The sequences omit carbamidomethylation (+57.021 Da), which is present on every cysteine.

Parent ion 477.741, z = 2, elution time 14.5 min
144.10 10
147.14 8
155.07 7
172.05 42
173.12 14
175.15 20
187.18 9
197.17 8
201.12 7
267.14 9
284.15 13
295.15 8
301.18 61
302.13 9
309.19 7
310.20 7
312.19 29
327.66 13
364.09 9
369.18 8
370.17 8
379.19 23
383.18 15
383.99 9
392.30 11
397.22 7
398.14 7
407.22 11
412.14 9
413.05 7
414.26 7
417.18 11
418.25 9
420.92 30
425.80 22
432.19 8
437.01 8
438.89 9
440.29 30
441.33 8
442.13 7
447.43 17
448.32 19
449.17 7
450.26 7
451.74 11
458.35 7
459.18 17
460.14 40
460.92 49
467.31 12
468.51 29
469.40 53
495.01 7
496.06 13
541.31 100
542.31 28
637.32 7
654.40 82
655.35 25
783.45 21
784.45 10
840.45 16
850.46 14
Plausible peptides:
1. NGEITQHR (prob. 0.99)
Modifications: none
Elemental formula: C38H63N15O14
Monoisotopic mass: 953.4679 Da
Explained intensity: 50%
Bond coverage: 7 of 7
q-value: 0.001
Specificity: one end was not made by the enzyme
Assignments: 144.10 a2, 155.07 b2-NH3, 172.05 b2, 175.15 y1, 284.15 b3-NH3, 295.15 y2-NH3, 301.18 b3, 312.19 y2, 392.30 y6++, 397.22 b4-NH3, 414.26 b4, 420.92 y7++, 440.29 y3, 441.33 y3 isotope, 541.31 y4, 542.31 y4 isotope, 637.32 y5-NH3, 654.40 y5, 655.35 y5 isotope, 783.45 y6, 784.45 y6 isotope, 840.45 y7

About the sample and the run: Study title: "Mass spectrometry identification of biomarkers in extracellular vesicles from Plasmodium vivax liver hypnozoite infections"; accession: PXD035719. Sample conditions: material: plasma extracellular vesicles. Enzyme: trypsin. The spectra come from Orbitrap Fusion Lumos, and fragmentation was by HCD. Fragments were measured at unit resolution, so match them within 0.5 m/z.